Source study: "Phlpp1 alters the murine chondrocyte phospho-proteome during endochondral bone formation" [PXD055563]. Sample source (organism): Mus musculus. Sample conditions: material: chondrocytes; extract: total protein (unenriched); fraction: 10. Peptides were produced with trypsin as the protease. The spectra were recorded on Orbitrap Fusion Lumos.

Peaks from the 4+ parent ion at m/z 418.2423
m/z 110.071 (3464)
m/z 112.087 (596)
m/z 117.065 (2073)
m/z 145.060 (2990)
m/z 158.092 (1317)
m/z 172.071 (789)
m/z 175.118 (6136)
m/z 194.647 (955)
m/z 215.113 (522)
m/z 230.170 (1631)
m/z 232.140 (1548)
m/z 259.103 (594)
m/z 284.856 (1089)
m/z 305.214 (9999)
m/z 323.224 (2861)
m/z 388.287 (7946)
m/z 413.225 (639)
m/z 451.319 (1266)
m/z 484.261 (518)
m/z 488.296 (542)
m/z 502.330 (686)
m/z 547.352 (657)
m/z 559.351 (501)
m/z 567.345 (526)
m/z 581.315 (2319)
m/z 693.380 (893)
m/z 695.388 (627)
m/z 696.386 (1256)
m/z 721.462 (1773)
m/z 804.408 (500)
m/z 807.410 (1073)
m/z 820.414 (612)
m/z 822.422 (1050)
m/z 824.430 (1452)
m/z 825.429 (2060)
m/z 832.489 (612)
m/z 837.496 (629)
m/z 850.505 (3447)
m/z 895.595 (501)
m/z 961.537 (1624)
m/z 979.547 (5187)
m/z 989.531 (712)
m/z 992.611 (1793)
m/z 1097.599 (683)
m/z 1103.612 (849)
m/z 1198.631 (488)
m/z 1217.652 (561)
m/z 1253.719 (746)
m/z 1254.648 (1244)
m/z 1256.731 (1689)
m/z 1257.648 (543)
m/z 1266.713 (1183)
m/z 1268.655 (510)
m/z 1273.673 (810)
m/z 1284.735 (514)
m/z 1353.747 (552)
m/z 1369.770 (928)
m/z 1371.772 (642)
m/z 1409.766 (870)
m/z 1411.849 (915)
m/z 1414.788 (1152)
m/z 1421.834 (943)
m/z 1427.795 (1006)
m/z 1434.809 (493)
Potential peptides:
  SGNK[TMTpro]EENK[TMTpro]R: almost certain, 99%
Modifications: a TMTpro tag on K4 and a TMTpro tag on K8
Chemical formula: C57[13C]14H122N18[15N]4O23
Precursor error: -0.2 ppm
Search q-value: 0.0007
From protein: Dual specificity mitogen-activated protein kinase kinase 7 (Map2k7, Q8CE90)
Residues: 170-178
Peak annotations:
m/z 110.071 (3464) [?]
m/z 112.087 (596) [imm R-NH3]
m/z 117.065 (2073) [a2+]
m/z 145.060 (2990) [b2+]
m/z 158.092 (1317) [y1-NH3+]
m/z 172.071 (789) [?]
m/z 175.118 (6136) [y1+]
m/z 194.647 (955) [?]
m/z 215.113 (522) [?]
m/z 230.170 (1631) [?]
m/z 232.140 (1548) [?]
m/z 259.103 (594) [b3+]
m/z 284.856 (1089) [?]
m/z 305.214 (9999) [cleaved tag]
m/z 323.224 (2861) [?]
m/z 388.287 (7946) [?]
m/z 413.225 (639) [?]
m/z 451.319 (1266) [?]
m/z 484.261 (518) [?]
m/z 488.296 (542) [?]
m/z 502.330 (686) [?]
m/z 547.352 (657) [?]
m/z 559.351 (501) [?]
m/z 567.345 (526) [?]
m/z 581.315 (2319) [?]
m/z 693.380 (893) [?]
m/z 695.388 (627) [?]
m/z 696.386 (1256) [?]
m/z 721.462 (1773) [y3+]
m/z 804.408 (500) [?]
m/z 807.410 (1073) [?]
m/z 820.414 (612) [?]
m/z 822.422 (1050) [?]
m/z 824.430 (1452) [?]
m/z 825.429 (2060) [?]
m/z 832.489 (612) [y4-H2O+]
m/z 837.496 (629) [?]
m/z 850.505 (3447) [y4+]
m/z 895.595 (501) [?]
m/z 961.537 (1624) [y5-H2O+]
m/z 979.547 (5187) [y5+]
m/z 989.531 (712) [?]
m/z 992.611 (1793) [?]
m/z 1097.599 (683) [?]
m/z 1103.612 (849) [?]
m/z 1198.631 (488) [?]
m/z 1217.652 (561) [?]
m/z 1253.719 (746) [?]
m/z 1254.648 (1244) [?]
m/z 1256.731 (1689) [?]
m/z 1257.648 (543) [?]
m/z 1266.713 (1183) [?]
m/z 1268.655 (510) [?]
m/z 1273.673 (810) [?]
m/z 1284.735 (514) [?]
m/z 1353.747 (552) [?]
m/z 1369.770 (928) [?]
m/z 1371.772 (642) [?]
m/z 1409.766 (870) [?]
m/z 1411.849 (915) [y6+]
m/z 1414.788 (1152) [?]
m/z 1421.834 (943) [?]
m/z 1427.795 (1006) [?]
m/z 1434.809 (493) [?]